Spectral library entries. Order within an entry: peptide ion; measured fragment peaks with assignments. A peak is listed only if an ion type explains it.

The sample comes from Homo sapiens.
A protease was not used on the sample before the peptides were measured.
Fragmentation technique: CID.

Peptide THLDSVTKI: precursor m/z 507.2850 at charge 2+
mz 230.15 intens 12 internal TK
mz 239.11 intens 48 b2
mz 260.20 intens 10 y2
mz 334.19 intens 3 b3-H2O
mz 352.20 intens 17 b3
mz 361.24 intens 8 y3
mz 432.73 intens 5 b8-H2O^2+
mz 441.74 intens 11 b8^2+
mz 456.76 intens 17 y8^2+
mz 467.23 intens 17 b4
mz 547.34 intens 16 y5
mz 635.31 intens 13 b6-H2O
mz 644.36 intens 4 y6-H2O
mz 653.32 intens 25 b6
mz 662.37 intens 28 y6
mz 736.36 intens 25 b7-H2O
mz 754.37 intens 53 b7
mz 757.45 intens 5 y7-H2O
mz 775.46 intens 100 y7
mz 882.47 intens 11 b8
Posterior probability: 0.99

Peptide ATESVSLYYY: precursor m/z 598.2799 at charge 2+
mz 182.08 intens 3 y1
mz 345.14 intens 14 y2
mz 470.22 intens 30 b5-H2O
mz 488.23 intens 44 b5
mz 508.21 intens 18 y3
mz 527.25 intens 4 internal SLYY
mz 575.27 intens 9 b6
mz 621.29 intens 9 y4
mz 670.34 intens 5 b7-H2O
mz 688.35 intens 12 b7
mz 708.32 intens 100 y5
mz 833.41 intens 3 b8-H2O
mz 851.41 intens 16 b8
mz 1014.47 intens 13 b9
Posterior probability: 0.99

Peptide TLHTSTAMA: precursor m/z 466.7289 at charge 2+
mz 221.10 intens 15 y2
mz 352.20 intens 3 b3
mz 413.20 intens 83 b8-H2O^2+
mz 422.20 intens 100 b8^2+
mz 694.35 intens 10 b7-H2O
mz 712.36 intens 47 b7
mz 843.40 intens 21 b8
Posterior probability: 0.98